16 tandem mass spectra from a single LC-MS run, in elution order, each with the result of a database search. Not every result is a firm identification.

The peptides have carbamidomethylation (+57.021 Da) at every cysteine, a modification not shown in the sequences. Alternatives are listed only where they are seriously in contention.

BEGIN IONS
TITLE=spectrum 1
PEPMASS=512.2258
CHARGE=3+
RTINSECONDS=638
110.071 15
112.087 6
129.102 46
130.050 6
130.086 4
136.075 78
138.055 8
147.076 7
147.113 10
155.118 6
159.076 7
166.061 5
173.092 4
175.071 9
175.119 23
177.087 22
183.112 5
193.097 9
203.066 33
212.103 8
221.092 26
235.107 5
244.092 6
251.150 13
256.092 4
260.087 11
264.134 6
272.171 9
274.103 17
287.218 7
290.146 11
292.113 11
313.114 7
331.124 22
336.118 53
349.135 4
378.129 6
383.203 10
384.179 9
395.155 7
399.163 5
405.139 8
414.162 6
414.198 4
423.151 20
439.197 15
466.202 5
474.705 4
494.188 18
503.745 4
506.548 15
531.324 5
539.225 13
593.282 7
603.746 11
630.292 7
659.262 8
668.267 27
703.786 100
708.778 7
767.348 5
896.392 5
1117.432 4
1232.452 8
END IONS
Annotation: 112.09 immonium R-17, 175.12 y1, 183.11 b2-17, 290.15 y2, 474.71 y7(2+), 506.55 prec-17(3+), 539.23 y8(2+), 603.75 y9(2+), 659.26 y5-18, 668.27 y10(2+), 703.79 y11(2+)
Candidate sequences: {"KAEEERDEEEDR": 0.99}

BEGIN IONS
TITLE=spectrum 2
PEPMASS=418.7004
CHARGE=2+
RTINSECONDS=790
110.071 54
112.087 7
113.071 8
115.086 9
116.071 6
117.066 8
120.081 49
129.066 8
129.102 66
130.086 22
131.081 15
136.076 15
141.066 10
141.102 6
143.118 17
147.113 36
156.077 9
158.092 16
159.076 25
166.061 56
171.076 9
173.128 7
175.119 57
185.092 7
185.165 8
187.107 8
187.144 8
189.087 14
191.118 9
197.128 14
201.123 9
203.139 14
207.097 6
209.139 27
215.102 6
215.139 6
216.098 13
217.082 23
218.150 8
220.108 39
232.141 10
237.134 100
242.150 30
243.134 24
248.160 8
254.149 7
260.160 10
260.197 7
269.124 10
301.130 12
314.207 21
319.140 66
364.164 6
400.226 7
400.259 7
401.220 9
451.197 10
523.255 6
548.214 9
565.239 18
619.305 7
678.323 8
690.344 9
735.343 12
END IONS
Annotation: 129.10 y1-18, 130.09 y1-17, 131.08 a2, 141.07 b2-18, 147.11 y1, 159.08 b2, 254.15 b3-18, 364.16 y3, 451.20 y4, 548.21 y5-17, 565.24 y5, 678.32 y6, 735.34 y7
Candidate sequences: {"TGLNSGCK": 0.99}

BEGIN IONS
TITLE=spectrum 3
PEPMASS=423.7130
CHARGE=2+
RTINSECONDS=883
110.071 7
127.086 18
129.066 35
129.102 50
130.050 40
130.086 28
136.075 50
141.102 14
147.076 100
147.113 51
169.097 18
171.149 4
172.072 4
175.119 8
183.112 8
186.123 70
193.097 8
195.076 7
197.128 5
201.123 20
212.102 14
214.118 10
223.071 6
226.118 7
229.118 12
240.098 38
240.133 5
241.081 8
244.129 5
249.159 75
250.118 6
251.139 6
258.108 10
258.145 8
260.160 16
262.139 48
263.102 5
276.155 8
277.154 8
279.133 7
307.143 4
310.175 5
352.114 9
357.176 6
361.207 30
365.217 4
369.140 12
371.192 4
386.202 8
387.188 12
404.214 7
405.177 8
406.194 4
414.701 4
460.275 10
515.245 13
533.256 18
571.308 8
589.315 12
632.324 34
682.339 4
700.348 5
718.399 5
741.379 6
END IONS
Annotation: 129.10 y1-18, 130.09 y1-17, 147.11 y1, 240.10 b2-18, 241.08 b2-17, 244.13 y2-18, 258.11 b2, 262.14 y2, 357.18 internal QEV, 361.21 y3, 369.14 b3-18, 460.28 y4, 571.31 y5-18, 589.32 y5, 700.35 y6-17
Candidate sequences: {"EQEVVDK": 0.99}

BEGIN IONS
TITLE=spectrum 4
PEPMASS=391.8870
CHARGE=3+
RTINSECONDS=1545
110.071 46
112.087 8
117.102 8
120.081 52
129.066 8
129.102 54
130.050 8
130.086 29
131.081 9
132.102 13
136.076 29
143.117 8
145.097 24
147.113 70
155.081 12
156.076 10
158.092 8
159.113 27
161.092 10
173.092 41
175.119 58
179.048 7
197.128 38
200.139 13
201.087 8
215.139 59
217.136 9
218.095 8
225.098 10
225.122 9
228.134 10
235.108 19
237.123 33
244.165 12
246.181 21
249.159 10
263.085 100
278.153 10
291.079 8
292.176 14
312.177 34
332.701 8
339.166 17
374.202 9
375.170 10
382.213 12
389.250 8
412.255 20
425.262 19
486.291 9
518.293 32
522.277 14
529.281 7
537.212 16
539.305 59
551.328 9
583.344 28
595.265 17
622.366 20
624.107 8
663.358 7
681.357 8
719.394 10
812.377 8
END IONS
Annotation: 129.10 y1-18, 130.09 y1-17, 147.11 y1, 200.14 a2, 228.13 b2, 246.18 y2, 529.28 y9-17(2+), 719.39 y6
Candidate sequences: {"VQNITKEDVK": 0.90}

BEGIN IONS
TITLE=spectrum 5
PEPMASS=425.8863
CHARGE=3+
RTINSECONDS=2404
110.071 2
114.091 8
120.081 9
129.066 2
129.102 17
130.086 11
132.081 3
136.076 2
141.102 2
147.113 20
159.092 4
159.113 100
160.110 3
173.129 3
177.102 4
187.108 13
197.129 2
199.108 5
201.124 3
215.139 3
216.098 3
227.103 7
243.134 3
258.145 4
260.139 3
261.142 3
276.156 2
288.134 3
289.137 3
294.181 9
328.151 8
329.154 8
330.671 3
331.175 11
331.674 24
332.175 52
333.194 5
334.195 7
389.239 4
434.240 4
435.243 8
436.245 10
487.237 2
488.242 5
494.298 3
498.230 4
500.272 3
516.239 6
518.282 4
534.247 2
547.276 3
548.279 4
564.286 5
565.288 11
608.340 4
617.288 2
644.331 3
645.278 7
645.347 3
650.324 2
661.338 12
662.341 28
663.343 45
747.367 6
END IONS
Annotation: 129.10 y1-18, 130.09 y1-17, 147.11 y1, 258.15 y2-18, 276.16 y2, 389.24 y3, 487.24 y8-17(2+), 488.24 a4, 498.23 b4-18, 500.27 y4-18, 516.24 b4, 518.28 y4, 565.29 y9-17(2+), 617.29 a5, 645.28 b5
Candidate sequences: {"ERTEELELEK": 0.45, "ERTEELEIEK": 0.45}
Leucine and isoleucine cannot be told apart here.

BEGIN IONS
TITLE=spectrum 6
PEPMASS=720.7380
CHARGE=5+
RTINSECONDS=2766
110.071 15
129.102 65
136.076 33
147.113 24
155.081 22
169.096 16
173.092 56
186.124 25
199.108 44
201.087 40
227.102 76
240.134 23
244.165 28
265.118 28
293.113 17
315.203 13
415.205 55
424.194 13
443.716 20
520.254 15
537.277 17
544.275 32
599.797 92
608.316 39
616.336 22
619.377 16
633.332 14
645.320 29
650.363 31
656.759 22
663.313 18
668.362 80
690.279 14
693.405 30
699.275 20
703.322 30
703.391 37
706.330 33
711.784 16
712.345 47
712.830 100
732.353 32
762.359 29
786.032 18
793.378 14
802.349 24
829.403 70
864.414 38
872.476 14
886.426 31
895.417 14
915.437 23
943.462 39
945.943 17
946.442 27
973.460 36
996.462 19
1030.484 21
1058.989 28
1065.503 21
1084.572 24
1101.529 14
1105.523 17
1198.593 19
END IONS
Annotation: 129.10 y1-18, 147.11 y1, 173.09 a2, 201.09 b2, 240.13 internal PAA, 244.17 y2, 315.20 y3, 415.21 y9(2+), 443.72 y10(2+), 544.28 y6, 645.32 y7, 732.35 y8, 762.36 y17-17(2+), 829.40 y9, 864.41 b17-17(2+), 886.43 y10, 973.46 y11, 1030.48 b20(2+)
Candidate sequences: {"AEPEPTEGAEGKPEPPKDAEQEPAAASGPSTGGDAPK": 0.90}

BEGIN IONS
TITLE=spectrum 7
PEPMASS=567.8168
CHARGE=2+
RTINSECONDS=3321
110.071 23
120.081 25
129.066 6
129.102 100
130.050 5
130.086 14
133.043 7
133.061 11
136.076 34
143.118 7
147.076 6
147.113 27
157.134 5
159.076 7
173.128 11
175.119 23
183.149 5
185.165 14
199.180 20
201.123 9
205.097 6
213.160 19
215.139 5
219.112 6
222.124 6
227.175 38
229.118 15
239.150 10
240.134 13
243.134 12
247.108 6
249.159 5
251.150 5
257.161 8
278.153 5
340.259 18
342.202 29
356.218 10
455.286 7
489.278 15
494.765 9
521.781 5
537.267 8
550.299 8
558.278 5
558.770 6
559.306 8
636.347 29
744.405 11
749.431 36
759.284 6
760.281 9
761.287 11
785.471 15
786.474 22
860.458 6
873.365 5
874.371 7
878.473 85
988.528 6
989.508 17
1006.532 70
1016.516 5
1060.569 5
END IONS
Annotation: 120.08 immonium F, 175.12 y1, 239.15 b2-18, 240.13 b2-17, 257.16 b2, 489.28 y4, 494.77 y8-18(2+), 559.31 prec-17(2+), 636.35 y5, 749.43 y6, 860.46 y7-18, 878.47 y7, 988.53 y8-18, 989.51 y8-17, 1006.53 y8
Candidate sequences: {"KQELFSNLR": 0.99}

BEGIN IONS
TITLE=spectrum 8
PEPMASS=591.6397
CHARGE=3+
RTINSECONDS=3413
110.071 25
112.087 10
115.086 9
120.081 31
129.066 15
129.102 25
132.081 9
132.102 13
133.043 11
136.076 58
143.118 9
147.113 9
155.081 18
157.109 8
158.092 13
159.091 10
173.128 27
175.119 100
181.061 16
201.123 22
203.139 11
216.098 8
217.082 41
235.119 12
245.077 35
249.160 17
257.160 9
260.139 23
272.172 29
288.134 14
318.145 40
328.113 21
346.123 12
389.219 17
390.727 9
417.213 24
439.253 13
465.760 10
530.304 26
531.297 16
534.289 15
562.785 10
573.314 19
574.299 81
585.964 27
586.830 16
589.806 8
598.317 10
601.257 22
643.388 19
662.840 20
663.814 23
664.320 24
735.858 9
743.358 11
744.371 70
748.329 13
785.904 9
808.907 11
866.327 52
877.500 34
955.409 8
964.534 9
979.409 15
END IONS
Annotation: 112.09 immonium R-17, 120.08 immonium F, 157.11 y1-18, 158.09 y1-17, 175.12 y1, 585.96 prec-17(3+), 586.83 y9(2+), 601.26 b5, 743.36 b12(2+), 748.33 b6, 808.91 y13(2+)
Candidate sequences: {"RGEEEFPLRNEQLR": 0.90}
Looks chimeric with: DETVSDCSPHIANIGR/3 at m/z 590.94, with 245.08 b2, 346.12 b3, 530.30 y5, 643.39 y6, 877.50 y8, 964.53 y9

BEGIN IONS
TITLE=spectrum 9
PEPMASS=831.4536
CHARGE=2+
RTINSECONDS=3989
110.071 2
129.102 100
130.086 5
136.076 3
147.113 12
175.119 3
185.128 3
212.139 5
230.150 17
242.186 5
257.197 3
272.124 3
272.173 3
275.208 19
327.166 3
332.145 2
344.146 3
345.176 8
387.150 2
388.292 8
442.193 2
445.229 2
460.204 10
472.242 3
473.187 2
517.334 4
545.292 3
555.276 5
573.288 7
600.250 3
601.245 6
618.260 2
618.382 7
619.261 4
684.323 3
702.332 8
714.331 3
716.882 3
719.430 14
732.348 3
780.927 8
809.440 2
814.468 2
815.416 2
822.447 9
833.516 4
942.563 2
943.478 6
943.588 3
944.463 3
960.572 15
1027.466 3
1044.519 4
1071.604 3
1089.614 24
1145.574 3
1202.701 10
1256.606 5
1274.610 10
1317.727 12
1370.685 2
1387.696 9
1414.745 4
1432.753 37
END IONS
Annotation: 129.10 y1-18, 130.09 y1-17, 147.11 y1, 212.14 b2-18, 230.15 b2, 242.19 internal IK, 257.20 y2-18, 275.21 y2, 327.17 b3-18, 332.15 internal TTE, 344.15 internal DDL, 345.18 b3, 388.29 y3, 442.19 b4-18, 445.23 internal LTTE, 460.20 b4, 472.24 b8(2+), 473.19 internal DDLE, 517.33 y4, 545.29 a5, 555.28 b5-18, 573.29 b5, 618.38 y5, 684.32 b6-18, 702.33 b6, 716.88 y12(2+), 719.43 y6, 780.93 y13(2+), 822.45 prec-18(2+), 942.56 y8-18, 943.48 b8, 960.57 y8, 1044.52 b9, 1071.60 y9-18, 1089.61 y9, 1145.57 b10, 1202.70 y10, 1256.61 b11-18, 1274.61 b11, 1317.73 y11, 1387.70 b12, 1414.75 y12-18, 1432.75 y12
Candidate sequences: {"TKDDLEQLTTEIKK": 0.99}

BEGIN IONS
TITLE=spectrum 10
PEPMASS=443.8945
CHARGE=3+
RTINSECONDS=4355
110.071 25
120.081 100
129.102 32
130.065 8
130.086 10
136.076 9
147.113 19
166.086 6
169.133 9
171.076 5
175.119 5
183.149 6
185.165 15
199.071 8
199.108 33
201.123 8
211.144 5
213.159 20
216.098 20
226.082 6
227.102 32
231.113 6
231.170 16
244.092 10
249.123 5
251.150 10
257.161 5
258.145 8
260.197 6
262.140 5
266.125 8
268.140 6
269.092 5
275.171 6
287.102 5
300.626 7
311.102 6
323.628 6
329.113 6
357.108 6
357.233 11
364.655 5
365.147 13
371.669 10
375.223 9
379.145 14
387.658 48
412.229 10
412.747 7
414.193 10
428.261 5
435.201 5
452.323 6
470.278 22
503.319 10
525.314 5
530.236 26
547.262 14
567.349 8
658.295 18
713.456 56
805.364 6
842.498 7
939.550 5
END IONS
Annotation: 110.07 immonium H, 120.08 immonium F, 129.10 y1-18, 130.09 y1-17, 147.11 y1, 257.16 y2-18, 258.15 y2-17, 268.14 b2, 275.17 y2, 412.23 y3, 525.31 y4, 530.24 b4, 547.26 internal RFDQ, 658.30 b5, 805.36 b6
Candidate sequences: {"[Gln->pyro-Glu]-QRFDQFLHQK": 0.99}

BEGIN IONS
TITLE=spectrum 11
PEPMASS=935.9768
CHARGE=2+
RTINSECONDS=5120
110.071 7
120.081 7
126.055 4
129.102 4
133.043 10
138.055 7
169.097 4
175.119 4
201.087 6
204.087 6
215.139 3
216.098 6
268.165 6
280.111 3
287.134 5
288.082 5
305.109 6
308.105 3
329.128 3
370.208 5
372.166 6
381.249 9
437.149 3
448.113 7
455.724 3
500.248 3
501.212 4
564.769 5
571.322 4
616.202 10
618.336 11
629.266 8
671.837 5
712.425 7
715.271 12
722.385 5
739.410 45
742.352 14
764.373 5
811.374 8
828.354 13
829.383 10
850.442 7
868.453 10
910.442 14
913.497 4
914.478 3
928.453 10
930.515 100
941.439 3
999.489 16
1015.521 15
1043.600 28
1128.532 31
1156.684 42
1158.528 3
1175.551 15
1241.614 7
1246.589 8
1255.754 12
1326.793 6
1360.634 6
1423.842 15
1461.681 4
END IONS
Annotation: 120.08 immonium F, 133.04 immonium C(cam), 169.10 internal PA, 175.12 y1, 268.17 internal PAV, 288.08 b3, 329.13 internal CPA, 381.25 internal PAVL, 448.11 b4, 616.20 b6, 618.34 y5, 712.43 y13(2+), 715.27 b7, 828.35 b8, 913.50 y8-17, 930.52 y8, 941.44 b9, 1043.60 y9, 1156.68 y10, 1255.75 y11, 1326.79 y12, 1423.84 y13
Candidate sequences: {"DGDCPAVLIPSKPFAQR": 0.99}

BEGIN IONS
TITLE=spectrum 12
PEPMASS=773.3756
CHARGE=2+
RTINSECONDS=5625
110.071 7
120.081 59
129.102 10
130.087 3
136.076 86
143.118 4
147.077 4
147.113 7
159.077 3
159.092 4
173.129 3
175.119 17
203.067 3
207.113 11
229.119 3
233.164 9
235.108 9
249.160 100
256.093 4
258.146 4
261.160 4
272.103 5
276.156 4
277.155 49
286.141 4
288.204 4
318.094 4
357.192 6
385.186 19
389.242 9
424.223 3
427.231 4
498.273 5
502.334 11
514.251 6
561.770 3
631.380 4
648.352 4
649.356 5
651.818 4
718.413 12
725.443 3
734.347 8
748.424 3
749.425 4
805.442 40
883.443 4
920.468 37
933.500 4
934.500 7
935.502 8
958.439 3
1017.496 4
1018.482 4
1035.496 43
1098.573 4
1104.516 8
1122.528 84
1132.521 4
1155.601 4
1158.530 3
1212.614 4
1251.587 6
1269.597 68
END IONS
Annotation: 120.08 immonium F, 136.08 immonium Y, 175.12 y1, 203.07 internal SD, 207.11 internal FS-28, 233.16 internal LF-28, 235.11 internal FS, 249.16 a2, 261.16 internal LF, 277.16 b2, 288.20 y2, 318.09 internal SDD, 424.22 b3, 502.33 y4, 561.77 y10(2+), 631.38 y5, 718.41 y6, 805.44 y7, 920.47 y8, 1035.50 y9, 1104.52 y10-18, 1122.53 y10, 1251.59 y11-18, 1269.60 y11
Candidate sequences: {"YLFSDDSSELTIR": 0.99}

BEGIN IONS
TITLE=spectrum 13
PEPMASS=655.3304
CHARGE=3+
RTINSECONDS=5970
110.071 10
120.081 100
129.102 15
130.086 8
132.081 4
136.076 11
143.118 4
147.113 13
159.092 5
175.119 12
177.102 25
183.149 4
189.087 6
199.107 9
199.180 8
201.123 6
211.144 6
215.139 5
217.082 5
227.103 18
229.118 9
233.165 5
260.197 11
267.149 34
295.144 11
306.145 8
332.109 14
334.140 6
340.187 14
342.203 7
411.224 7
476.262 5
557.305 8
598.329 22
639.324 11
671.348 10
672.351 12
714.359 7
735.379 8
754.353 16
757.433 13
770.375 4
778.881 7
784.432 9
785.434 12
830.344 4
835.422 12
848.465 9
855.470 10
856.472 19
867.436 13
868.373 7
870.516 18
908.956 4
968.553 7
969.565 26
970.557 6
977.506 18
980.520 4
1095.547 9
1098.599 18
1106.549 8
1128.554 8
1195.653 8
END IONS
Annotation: 110.07 immonium H, 120.08 immonium F, 129.10 y1-18, 130.09 y1-17, 147.11 y1, 159.09 immonium W, 260.20 y2, 267.15 a2, 295.14 b2, 714.36 y12(2+), 778.88 y13(2+), 835.42 y14(2+), 908.96 y15(2+), 1128.55 y9
Candidate sequences: {"FFLENGKHDEAWMVLK": 0.90}
Looks chimeric with: SEDLLDYGPFR/2 at m/z 656.32, with 175.12 y1, 217.08 b2, 332.11 b3, 476.26 y4, 639.32 y5, 754.35 y6, 867.44 y7, 980.52 y8, 1095.55 y9

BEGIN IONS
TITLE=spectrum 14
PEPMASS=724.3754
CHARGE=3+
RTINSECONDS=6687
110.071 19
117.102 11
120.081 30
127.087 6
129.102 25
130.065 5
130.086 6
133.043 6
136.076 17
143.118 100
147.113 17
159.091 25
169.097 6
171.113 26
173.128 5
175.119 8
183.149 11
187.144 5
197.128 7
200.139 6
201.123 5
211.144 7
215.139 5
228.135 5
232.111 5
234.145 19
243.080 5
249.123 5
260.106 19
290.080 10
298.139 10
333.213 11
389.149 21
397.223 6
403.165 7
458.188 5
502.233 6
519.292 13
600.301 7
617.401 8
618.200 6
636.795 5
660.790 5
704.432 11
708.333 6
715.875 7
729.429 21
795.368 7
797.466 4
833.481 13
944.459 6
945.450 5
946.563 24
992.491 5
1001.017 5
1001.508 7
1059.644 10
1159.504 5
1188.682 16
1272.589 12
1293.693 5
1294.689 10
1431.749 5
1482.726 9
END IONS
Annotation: 110.07 immonium H, 129.10 y1-18, 130.09 y1-17, 136.08 immonium Y, 143.12 a2, 147.11 y1, 159.09 immonium W, 171.11 b2, 183.15 internal LP-28, 200.14 internal LN-28, 211.14 internal LP, 228.14 internal LN, 234.15 y2, 333.21 y3, 397.22 internal PIW, 458.19 internal DDLN, 519.29 y4, 715.88 y12(2+), 729.43 y6, 992.49 y17-17(2+), 1293.69 y11
Candidate sequences: {"AVDDLNLHSYSNLPIWVSK": 0.90}

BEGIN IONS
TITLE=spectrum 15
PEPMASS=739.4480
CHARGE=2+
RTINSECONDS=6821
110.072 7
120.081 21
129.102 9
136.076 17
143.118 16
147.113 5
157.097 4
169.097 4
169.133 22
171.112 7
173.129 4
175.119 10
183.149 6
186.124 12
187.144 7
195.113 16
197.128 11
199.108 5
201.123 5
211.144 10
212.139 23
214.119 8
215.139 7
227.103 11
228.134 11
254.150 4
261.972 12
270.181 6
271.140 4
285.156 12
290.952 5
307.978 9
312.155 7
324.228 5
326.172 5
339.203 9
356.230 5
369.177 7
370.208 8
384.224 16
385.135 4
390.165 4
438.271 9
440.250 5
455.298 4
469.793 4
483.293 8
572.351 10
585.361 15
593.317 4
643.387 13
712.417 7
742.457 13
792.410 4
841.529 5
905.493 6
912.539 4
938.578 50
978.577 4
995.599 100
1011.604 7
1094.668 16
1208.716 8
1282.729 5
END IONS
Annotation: 129.10 a2, 143.12 internal GI-28, 157.10 b2, 169.13 internal PV-28, 171.11 internal GI, 175.12 y1, 186.12 internal NV-28, 197.13 internal PV, 214.12 internal NV, 228.13 internal IN, 254.15 internal VGP, 270.18 b3, 271.14 internal NVG, 285.16 internal GIN, 356.23 a4, 384.22 b4, 455.30 a5, 469.79 y10(2+), 483.29 b5, 572.35 y6, 643.39 y7, 742.46 y8, 841.53 y9, 938.58 y10, 978.58 y11-17, 995.60 y11, 1094.67 y12, 1208.72 y13
Candidate sequences: {"VGINVGPVVAGVIGAR": 0.99}

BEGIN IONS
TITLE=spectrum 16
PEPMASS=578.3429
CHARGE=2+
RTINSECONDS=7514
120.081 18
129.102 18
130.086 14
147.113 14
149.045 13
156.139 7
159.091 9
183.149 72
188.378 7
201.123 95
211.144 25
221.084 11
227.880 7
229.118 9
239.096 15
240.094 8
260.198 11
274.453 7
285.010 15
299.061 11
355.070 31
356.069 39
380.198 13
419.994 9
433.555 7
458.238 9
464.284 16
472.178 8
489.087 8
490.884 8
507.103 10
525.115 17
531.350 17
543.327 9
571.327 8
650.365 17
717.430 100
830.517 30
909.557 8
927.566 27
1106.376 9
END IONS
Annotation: 129.10 y1-18, 130.09 y1-17, 147.11 y1, 159.09 immonium W, 183.15 internal IP-28, 201.12 a2, 211.14 internal IP, 229.12 b2, 260.20 y2, 458.24 internal IWGT, 464.28 y8(2+), 531.35 y5, 717.43 y6, 830.52 y7, 909.56 y8-18, 927.57 y8
Candidate sequences: {"DIPIWGTLIK": 0.99}

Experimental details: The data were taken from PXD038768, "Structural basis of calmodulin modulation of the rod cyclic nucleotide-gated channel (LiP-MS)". The sample derives from Bos taurus. The sample: material: rod outer segment membranes. The digesting enzyme was trypsin. Fragmentation by HCD; spectra measured on Orbitrap Exploris 480.